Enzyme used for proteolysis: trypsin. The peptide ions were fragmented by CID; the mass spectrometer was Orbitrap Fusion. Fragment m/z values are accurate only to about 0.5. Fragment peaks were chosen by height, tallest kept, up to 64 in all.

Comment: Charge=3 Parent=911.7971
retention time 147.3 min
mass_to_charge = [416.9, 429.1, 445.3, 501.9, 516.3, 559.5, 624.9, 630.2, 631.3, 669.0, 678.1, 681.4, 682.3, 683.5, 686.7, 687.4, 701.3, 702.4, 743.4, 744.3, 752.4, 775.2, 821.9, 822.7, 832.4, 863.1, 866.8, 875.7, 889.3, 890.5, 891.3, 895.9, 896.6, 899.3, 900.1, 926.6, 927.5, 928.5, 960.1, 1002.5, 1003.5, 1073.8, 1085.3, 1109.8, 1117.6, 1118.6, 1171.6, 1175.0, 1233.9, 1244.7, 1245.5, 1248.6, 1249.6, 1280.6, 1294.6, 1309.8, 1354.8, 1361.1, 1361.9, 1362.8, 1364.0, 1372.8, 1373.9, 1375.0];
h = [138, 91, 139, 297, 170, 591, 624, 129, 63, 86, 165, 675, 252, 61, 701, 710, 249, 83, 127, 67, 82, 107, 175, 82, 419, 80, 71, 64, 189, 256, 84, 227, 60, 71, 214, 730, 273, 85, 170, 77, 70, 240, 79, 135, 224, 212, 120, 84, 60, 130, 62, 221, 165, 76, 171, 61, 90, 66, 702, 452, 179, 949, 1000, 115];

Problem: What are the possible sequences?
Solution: [TMT6plex]-EEAAAMGIDMLPTTM[Oxidation]PEAIEVLR (confidence 99%)

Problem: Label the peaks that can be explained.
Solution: 516.3: y4, 926.6: y8, 1073.8: y9, 1372.8: y12, 686.7: y12^2+, 743.4: y13^2+, 866.8: y15^2+, 559.5: b3, 630.2: b4, 701.3: b5, 832.4: b6, 889.3: b7, 1002.5: b8, 1117.6: b9, 1248.6: b10, 624.9: b10^2+, 1361.9: b11, 681.4: b11^2+, 1109.8: b19^2+, 1280.6: b22^2+, 821.9: b14-H2O^2+, 631.3: b4 isotope, 702.4: b5 isotope, 927.5: y8 isotope, 1249.6: b10 isotope, 1362.8: b11 isotope, 1373.9: y12 isotope

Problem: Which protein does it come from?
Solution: Glutamine synthetase (PAPYR_6825, A0ABQ8UJ02), residues 379 to 401.